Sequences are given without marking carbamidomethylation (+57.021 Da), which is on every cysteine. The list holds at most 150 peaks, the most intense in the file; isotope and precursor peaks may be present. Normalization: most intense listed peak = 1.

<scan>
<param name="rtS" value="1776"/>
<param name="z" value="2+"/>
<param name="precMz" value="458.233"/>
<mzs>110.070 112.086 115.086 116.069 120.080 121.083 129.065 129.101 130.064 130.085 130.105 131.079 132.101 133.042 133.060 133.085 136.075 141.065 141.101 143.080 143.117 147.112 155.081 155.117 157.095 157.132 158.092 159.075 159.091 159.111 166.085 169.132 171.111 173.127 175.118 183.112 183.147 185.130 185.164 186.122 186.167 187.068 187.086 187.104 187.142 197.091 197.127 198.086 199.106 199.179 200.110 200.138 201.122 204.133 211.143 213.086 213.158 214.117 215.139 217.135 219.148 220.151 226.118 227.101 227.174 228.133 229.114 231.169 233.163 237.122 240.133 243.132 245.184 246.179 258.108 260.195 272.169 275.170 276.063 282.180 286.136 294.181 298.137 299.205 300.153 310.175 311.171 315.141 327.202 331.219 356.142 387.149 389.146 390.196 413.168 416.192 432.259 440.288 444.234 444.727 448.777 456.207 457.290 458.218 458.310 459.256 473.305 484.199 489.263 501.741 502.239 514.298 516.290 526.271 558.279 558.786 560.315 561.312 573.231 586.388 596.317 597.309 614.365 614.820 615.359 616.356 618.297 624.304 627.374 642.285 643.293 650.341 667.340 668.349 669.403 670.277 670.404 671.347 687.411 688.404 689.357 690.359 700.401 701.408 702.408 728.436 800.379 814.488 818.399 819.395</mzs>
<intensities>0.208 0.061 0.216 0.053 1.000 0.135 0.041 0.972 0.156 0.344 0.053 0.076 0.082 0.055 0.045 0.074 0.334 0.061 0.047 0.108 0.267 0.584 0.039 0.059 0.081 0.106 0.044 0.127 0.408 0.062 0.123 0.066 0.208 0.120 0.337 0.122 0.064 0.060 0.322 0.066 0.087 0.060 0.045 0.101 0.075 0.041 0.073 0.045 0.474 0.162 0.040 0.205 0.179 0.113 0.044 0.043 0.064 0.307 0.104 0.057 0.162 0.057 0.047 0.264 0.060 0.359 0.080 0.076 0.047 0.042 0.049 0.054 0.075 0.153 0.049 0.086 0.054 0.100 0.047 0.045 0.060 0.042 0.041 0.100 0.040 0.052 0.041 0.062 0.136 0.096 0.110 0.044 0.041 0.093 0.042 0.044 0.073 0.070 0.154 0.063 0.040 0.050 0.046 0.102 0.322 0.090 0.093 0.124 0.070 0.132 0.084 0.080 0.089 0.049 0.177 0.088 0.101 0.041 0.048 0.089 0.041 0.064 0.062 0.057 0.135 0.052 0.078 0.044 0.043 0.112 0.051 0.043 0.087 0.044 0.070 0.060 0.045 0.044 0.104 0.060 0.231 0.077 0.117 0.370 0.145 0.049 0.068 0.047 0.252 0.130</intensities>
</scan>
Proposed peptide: PEEGAWVK
Posterior probability: 0.99
PTMs: none; Chemical formula: C42H62N10O13; Explained intensity: 28%; Bonds covered: 7 of 7; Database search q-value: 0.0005; Peptide ends: one end was not made by the enzyme; Stretches of unproven order: none
Fragment annotation:
- y1, 147.112
- y2, 246.179
- y3, 432.259
- y5, 560.315
- y6, 689.357
- y7, 818.399
- b2, 227.101
- b3, 356.142
- b4, 413.168
- b5, 484.199
- b6, 670.277
- y1-H2O, 129.101
- y1-NH3, 130.085
- y6-H2O, 671.347
- a2, 199.106
- a5, 456.207
- a6, 642.285
- EGA internal, 258.108
- GAW internal, 315.141
- EEGA internal, 387.149
- immonium W, 159.091
- y1-H2O isotope, 130.105
- a2 isotope, 200.110
- a6 isotope, 643.293
- y6 isotope, 690.359
- y7 isotope, 819.395

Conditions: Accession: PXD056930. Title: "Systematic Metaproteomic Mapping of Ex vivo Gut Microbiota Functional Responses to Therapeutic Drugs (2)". Cleavage enzyme: trypsin. Which instrument and fragmentation? Orbitrap Exploris 480 and HCD.